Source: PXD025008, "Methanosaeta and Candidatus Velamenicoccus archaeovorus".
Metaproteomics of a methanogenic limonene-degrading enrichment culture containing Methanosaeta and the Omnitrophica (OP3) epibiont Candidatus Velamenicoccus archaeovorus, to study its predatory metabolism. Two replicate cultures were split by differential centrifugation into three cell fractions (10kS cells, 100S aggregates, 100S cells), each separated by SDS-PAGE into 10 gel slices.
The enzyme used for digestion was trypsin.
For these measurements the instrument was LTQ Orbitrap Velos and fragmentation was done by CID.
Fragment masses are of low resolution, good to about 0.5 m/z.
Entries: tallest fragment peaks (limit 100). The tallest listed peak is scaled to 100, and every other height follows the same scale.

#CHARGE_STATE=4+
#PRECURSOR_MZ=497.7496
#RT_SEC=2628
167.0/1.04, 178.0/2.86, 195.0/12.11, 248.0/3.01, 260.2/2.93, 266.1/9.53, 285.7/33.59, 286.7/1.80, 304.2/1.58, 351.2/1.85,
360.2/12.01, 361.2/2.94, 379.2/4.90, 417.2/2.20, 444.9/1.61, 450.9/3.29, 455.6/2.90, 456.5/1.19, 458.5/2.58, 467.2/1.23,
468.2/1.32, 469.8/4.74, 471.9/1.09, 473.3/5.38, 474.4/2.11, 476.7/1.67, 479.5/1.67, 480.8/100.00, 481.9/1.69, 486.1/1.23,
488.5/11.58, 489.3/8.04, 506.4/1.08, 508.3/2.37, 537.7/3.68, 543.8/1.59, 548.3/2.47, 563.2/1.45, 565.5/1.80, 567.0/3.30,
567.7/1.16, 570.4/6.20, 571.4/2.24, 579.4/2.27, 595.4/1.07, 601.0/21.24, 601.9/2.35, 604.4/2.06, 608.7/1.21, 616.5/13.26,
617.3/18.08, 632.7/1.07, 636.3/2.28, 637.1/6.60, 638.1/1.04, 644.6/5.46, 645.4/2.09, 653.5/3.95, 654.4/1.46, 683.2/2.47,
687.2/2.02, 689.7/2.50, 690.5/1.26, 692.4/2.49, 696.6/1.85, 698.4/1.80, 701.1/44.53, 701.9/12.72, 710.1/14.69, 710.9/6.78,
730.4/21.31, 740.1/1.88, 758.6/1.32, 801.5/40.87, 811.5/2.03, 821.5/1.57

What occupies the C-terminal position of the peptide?
R, that is, arginine.

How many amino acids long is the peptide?
The peptide has 19 residues.

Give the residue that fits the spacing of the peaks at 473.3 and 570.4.
A difference of 97.1 is observed; it matches proline (P), residue mass 97.1.

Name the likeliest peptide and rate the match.
GMTGYNPYVHAGGIPLGQR
Probability correct: 95%
Alternative assignments: none found

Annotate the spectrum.
b14-H2O++ at 701.1; y5++ at 285.7; y17+++ at 601.0; b14++ at 710.1; y3 at 360.2; y5 at 570.4; y4 at 473.3; b13++ at 653.5; y3 isotope at 361.2; y5 isotope at 571.4; y4 isotope at 474.4